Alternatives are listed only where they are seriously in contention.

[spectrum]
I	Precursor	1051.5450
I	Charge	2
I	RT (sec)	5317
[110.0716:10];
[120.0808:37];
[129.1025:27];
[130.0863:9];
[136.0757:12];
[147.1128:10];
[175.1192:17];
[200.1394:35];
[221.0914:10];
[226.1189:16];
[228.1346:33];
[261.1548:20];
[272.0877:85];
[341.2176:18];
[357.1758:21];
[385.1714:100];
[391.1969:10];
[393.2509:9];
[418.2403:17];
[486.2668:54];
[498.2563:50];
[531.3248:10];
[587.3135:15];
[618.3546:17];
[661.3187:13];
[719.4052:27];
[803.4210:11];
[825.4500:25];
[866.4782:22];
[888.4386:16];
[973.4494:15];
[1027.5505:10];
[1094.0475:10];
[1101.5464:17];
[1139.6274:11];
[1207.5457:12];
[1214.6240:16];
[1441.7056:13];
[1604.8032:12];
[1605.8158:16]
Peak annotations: y1-H2O = 129.1025; y1-NH3 = 130.0863; imm Y = 136.0757; y1 = 147.1128; internal-NL-CO = 200.1394; internal-PQ = 226.1189; internal-NL = 228.1346; y2 = 261.1548; b2 = 272.0877; internal-NLL = 341.2176; a3 = 357.1758; b3 = 385.1714; internal-IYN = 391.1969; y4 = 486.2668; b4 = 498.2563; y5 = 587.3135; b5 = 661.3187; b7 = 888.4386; y8 = 973.4494; y9 = 1101.5464; y10 = 1214.6240; y13 = 1604.8032; y13 isotope = 1605.8158
Likeliest peptide: (fo)-DQLIYNLLKEEQTPQNK, 90%
Theoretical neutral mass: 2101.0691 Da
Matched intensity: 70%
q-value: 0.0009
Stretches of unproven order: D1-Q2, N6-L7, E10-Q12, P14-Q15

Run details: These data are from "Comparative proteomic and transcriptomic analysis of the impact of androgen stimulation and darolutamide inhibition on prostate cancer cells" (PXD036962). The sample derives from Homo sapiens. Conditions of this sample: strain: VCaP; material: prostate cancer cell line. Proteins were digested with trypsin. The spectra come from Q Exactive Plus, and fragmentation was by HCD.